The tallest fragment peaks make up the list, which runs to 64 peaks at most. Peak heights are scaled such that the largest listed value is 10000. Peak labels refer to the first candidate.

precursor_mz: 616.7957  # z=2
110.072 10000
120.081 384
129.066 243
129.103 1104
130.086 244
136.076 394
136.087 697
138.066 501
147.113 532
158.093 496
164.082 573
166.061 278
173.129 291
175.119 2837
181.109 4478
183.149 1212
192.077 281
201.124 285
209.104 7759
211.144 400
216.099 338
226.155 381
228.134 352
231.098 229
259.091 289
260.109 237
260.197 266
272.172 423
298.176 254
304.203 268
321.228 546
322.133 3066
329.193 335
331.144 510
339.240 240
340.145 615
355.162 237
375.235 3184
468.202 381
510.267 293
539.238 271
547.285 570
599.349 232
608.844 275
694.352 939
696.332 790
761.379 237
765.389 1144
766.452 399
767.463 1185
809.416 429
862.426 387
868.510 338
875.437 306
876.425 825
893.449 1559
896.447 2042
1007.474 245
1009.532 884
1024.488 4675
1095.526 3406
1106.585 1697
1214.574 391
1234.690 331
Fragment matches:
m/z 110.072: Imm-H
m/z 120.081: Imm-F
m/z 158.093: y1-NH3
m/z 173.129: int. SL-CO
m/z 175.119: y1
m/z 181.109: a2
m/z 201.124: int. SL
m/z 209.104: b2
m/z 260.109: int. MQ
m/z 322.133: b3-H2O
m/z 331.144: int. AMQ
m/z 340.145: b3
m/z 375.235: y3
m/z 468.202: b4
m/z 539.238: b5
m/z 547.285: y5
m/z 694.352: y6
m/z 765.389: y7
m/z 875.437: y8-H2O
m/z 876.425: y8-NH3
m/z 893.449: y8
m/z 1024.488: y9
m/z 1095.526: y10
Putative IDs:
* HAMQAFGDSLR, probability 99%
Chemical formula: C52H81N17O16S
Precursor mass error: +0.0 ppm
Bonds covered: 8 of 10
Order not shown by the fragments: G7-D8, S9-L10

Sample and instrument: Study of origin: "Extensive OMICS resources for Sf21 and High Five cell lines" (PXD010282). The study's record names Spodoptera frugiperda and Trichoplusia ni. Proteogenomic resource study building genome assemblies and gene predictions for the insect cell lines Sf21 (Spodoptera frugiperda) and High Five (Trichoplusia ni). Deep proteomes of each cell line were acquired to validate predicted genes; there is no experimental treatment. Experimental condition: strain: Sf21; material: cells; extract: tryptic peptides, high pH reversed-phase prefractionated; method: MaxQuant Andromeda peak list, HCD FTMS. The sample was digested using trypsin. Peaks come from MaxQuant's processed lists, in which most multiply charged fragments are given as 1+.